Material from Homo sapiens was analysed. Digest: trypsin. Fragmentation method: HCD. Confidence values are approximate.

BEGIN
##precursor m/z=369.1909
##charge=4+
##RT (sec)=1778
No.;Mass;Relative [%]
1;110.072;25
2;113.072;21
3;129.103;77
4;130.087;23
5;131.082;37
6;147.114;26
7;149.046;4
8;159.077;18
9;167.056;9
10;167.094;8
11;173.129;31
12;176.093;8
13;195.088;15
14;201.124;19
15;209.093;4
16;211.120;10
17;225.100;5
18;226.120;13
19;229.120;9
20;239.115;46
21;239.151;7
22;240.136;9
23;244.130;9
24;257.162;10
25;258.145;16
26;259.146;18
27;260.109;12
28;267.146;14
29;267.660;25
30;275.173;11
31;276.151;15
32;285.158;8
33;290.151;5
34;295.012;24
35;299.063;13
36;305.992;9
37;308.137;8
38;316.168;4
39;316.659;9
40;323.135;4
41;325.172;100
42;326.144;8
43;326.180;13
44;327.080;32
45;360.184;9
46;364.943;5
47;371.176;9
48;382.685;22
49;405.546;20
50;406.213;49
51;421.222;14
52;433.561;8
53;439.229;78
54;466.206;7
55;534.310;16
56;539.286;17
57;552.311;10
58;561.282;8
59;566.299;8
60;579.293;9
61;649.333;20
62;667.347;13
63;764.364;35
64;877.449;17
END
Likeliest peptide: GTTHSLLDDKMQK, 99%
Molecular formula: C61H104N18O22S
Matched intensity: 72%
Backbone bonds with an ion: 10 of 12
Protein's organism: Homo sapiens
Order not shown by the fragments: G1-T2, S5-L6
Fragment ions:
- y1+, 147.114
- y2+, 275.173
- y3+, 406.213
- y4+, 534.310
- y4++, 267.660
- y5+, 649.333
- y5++, 325.172
- y6+, 764.364
- y6++, 382.685
- y7+, 877.449
- y7++, 439.229
- y9++, 539.286
- y10+++, 405.546
- b2+, 159.077
- y1-H2O+, 129.103
- y1-NH3+, 130.087
- y2-H2O+, 257.162
- y2-NH3+, 258.145
- y4-NH3++, 259.146
- y5-H2O++, 316.168
- y5-NH3++, 316.659
- b5-H2O+, 466.206
- b6-H2O+, 579.293
- b6-H2O++, 290.151
- a2+, 131.082
- SL-CO internal, 173.129
- SL internal, 201.124
- TH-CO internal, 211.120
- HS internal, 225.100
- LD internal, 229.120
- TH internal, 239.115
- DK internal, 244.130
- MQ internal, 260.109
- imm H, 110.072